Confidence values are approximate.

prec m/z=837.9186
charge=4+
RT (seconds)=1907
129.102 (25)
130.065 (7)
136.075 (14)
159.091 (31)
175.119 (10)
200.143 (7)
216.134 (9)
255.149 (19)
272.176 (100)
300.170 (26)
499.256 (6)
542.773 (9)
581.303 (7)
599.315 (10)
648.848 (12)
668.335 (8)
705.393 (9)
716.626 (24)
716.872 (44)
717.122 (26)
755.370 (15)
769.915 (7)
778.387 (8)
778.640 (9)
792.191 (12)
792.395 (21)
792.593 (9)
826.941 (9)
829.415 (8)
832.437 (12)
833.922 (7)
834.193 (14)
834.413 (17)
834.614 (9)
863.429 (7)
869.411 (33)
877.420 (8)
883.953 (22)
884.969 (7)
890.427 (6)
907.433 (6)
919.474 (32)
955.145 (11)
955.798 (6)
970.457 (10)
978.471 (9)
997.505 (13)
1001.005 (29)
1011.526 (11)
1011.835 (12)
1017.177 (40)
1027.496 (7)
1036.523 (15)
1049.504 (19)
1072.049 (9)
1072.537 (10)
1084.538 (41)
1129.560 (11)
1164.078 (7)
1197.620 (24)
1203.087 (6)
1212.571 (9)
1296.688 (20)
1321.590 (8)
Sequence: WIWSKDKFDAAYANNEIVISKNSSGYSVR [near certain, 99%]
Elemental formula: C152H226N40O46
Theoretical neutral mass: 3347.6575 Da
Error: -3.6 ppm
Intensity explained: 59%
Bond coverage: 21 of 28
Protein: site-specific DNA-methyltransferase (adenine-specific) (Amuc_1521, B2ULF5)
Protein positions: 324-352
Taxon: Akkermansia muciniphila
Order not fixed by the main ion series: W1-I2, S4-K7, G25-V28
Explained peaks:
imm. Y	136.08
imm. W	159.09
y1	175.12
internal SK	216.13
a2	272.18
b2	300.17
y9²⁺	499.26
y10²⁺	542.77
y5	581.30
y11²⁺	599.32
y12²⁺	648.85
y6	668.34
y13²⁺	705.39
y7	755.37
y14²⁺	769.92
y15²⁺	826.94
y8	869.41
y16²⁺	883.95
y17²⁺	919.47
y26³⁺	955.15
b16²⁺	970.46
y9	997.51
y18²⁺	1001.01
y27³⁺	1017.18
y19²⁺	1036.52
y20²⁺	1072.05
y10	1084.54
y21²⁺	1129.56
y11	1197.62
y22²⁺	1203.09
y12	1296.69

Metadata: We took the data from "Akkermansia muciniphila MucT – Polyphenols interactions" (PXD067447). Source species: Akkermansia muciniphila ATCC BAA-835. Peptides were produced with trypsin as the protease. Precursors were fragmented using HCD; instrument: Orbitrap Exploris 480.